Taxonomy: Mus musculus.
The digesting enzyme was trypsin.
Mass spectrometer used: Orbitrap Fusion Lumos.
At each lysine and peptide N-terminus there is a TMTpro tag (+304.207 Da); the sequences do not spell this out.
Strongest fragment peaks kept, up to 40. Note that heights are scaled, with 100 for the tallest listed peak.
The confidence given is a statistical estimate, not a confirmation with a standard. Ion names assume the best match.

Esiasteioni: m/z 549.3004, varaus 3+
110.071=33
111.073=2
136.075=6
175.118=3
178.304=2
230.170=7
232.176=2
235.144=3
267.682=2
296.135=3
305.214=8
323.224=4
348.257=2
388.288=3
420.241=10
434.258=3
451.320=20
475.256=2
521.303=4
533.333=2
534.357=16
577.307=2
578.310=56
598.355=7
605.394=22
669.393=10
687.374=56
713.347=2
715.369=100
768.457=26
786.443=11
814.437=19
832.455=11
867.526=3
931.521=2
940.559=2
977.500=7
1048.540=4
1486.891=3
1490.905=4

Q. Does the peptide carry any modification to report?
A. Yes (oxidation on M8).

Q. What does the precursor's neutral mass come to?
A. A neutral mass of 1644.879 Da follows from (m/z − 1.00728) × 3.

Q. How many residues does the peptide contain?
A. 9 residues.

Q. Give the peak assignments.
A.
m/z 110.071: immonium H
m/z 111.073: immonium H iso1
m/z 136.075: immonium Y
m/z 296.135: TGH internal
m/z 305.214: cleaved tag
m/z 420.241: b1
m/z 451.320: y1
m/z 534.357: y2-CH4SO
m/z 578.310: b3
m/z 598.355: y2
m/z 605.394: y3-CH4SO
m/z 669.393: y3
m/z 687.374: a4
m/z 715.369: b4
m/z 768.457: y4-CH4SO
m/z 786.443: a5
m/z 814.437: b5
m/z 832.455: y4
m/z 867.526: y5-CH4SO
m/z 931.521: y5
m/z 977.500: b6
m/z 1048.540: b7

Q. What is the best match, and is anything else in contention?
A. DTGHVYAM(ox)K - 99%

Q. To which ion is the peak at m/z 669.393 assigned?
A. The ion observed at m/z 669.393 is y3. It represents the last 3 residues (AMK), charge 1+.

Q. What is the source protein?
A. Serine/threonine-protein kinase 38 (Stk38, Q91VJ4), residues 110 to 118.

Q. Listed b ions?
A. b1, b3, b4, b5, b6 and b7.

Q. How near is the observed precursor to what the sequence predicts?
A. By calculation the m/z is 549.3003, which means an error of +0.2 ppm.